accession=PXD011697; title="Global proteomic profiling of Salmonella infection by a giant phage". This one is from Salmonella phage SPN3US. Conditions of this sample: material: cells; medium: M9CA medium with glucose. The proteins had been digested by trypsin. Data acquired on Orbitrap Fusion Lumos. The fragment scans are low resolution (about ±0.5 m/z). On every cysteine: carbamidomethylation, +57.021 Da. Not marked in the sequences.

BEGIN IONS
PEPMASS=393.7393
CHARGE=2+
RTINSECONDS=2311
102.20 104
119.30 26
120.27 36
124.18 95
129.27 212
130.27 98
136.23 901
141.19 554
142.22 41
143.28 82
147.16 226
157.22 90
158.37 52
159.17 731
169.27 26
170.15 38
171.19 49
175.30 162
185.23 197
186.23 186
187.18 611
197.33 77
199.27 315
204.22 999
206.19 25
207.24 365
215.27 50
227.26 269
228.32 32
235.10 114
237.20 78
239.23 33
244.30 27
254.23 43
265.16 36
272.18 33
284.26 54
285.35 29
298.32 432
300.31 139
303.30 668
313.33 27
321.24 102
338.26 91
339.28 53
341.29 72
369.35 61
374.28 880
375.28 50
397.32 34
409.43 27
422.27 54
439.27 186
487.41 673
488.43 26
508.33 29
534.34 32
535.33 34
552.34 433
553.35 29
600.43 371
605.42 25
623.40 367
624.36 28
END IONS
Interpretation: GEIIAVGK
Certainty: 99%
Other candidates: n/a
PTMs: none
Formula: C35H63N9O11
Calculated monoisotopic mass: 785.4647 Da
Precursor error: -0.8 ppm
Order taken from the database: G1-E2
Explained peaks:
- 147.16: y1
- 204.22: y2
- 303.30: y3
- 374.28: y4
- 487.41: y5
- 600.43: y6
- 187.18: b2
- 300.31: b3
- 129.27: y1-H2O
- 159.17: a2
- 272.18: a3
- 375.28: y4 iso1
- 488.43: y5 iso1